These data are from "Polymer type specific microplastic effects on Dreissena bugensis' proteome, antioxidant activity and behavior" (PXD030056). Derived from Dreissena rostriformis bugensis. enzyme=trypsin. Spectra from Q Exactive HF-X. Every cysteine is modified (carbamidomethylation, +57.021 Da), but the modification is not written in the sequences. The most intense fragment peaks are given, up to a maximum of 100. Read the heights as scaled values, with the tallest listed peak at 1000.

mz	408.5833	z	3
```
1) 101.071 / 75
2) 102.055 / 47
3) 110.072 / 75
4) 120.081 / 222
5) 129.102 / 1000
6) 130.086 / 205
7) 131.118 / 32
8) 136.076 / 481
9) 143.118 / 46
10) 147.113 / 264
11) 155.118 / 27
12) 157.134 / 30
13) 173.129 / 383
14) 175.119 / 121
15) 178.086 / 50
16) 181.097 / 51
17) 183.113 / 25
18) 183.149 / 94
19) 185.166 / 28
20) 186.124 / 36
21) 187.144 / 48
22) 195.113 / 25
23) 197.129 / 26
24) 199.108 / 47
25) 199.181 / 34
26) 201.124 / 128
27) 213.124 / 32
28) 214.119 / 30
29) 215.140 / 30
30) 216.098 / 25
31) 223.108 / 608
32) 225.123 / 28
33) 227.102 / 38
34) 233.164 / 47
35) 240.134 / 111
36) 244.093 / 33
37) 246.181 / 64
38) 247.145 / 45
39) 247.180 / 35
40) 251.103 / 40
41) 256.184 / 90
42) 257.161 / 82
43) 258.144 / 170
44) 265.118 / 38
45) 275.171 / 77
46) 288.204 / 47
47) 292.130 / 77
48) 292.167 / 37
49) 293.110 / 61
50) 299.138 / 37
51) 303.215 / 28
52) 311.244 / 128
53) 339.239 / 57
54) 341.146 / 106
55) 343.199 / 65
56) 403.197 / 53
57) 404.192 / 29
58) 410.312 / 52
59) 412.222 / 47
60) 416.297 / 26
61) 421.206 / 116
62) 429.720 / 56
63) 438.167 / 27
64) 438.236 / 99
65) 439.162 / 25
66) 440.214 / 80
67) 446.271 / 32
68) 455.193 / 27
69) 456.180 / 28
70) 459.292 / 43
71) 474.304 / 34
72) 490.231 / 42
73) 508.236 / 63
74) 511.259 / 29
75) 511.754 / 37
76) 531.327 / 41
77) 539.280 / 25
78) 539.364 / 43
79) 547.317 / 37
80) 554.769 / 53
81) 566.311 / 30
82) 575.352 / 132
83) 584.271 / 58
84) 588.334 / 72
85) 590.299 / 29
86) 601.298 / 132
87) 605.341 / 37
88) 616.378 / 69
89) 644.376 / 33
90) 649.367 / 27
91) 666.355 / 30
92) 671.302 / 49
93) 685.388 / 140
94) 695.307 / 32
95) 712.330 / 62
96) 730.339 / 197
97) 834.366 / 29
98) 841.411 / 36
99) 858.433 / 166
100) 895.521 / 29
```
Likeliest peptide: TVKPIPENVVK
Match probability: 99%
Mods: none
Error: -0.4 ppm
Matched intensity: 29%
From protein: Constitutive coactivator of PPAR-gamma-like protein 1 (DPMN_118690, A0A9D4JLZ0)
Observed mass: 1222.728 Da
Stretches of unproven order: T1-V2, P4-I5
Ion assignments:
- y1-H2O, 129.10
- y3^2, 173.13
- y1, 147.11
- y1-NH3, 130.09
- y6, 685.39
- b2, 201.12
- y5, 588.33
- y6^2, 343.20
- y2, 246.18
- imm(E), 102.06
- y4, 459.29
- y8, 895.52
- b2-H2O, 183.11